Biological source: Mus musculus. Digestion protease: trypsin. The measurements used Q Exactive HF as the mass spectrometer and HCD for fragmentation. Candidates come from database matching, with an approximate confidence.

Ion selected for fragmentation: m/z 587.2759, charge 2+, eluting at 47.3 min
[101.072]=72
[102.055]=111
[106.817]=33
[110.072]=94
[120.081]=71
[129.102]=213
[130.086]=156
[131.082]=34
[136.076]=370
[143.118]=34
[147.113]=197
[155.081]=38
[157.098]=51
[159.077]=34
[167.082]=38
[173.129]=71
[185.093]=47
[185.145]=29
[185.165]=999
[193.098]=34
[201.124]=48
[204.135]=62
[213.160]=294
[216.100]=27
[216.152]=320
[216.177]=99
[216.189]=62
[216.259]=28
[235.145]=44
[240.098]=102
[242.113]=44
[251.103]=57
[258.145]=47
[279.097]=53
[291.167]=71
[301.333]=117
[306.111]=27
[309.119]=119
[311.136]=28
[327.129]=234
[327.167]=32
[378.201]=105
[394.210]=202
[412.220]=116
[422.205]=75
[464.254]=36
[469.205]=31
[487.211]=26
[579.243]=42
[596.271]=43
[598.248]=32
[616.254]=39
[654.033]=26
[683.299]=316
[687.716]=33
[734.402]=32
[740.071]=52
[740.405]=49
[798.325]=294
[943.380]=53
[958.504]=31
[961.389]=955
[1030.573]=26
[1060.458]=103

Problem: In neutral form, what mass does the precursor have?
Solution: 1172.537 Da, which is the difference m/z − 1.00728 multiplied by 2.

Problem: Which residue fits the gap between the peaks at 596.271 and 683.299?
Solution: The spacing of 87.028 matches serine (S), whose residue mass is 87.032.

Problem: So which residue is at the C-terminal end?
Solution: Lysine, written K.

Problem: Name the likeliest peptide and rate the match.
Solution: LVYDSW(+31.99)SSGK
Estimated confidence: highly likely, 90%

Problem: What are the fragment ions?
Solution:
* 129.102 = y1-H2O+
* 130.086 = y1-NH3+
* 136.076 = Imm-Y
* 147.113 = y1+
* 185.165 = a2+
* 204.135 = y2+
* 213.160 = b2+
* 251.103 = internal-YD-CO
* 279.097 = internal-YD
* 291.167 = y3+
* 306.111 = internal-SW(+31.99)
* 378.201 = y4+
* 579.243 = y5-NH3+
* 596.271 = y5+
* 683.299 = y6+
* 798.325 = y7+
* 943.380 = y8-H2O+
* 961.389 = y8+
* 1060.458 = y9+

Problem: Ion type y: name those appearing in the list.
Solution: y1, y2, y3, y4, y5, y6, y7, y8 and y9.

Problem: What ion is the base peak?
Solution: For m/z 185.165, the assignment is a2+: the first 2 residues (LV), charge 1+, minus CO.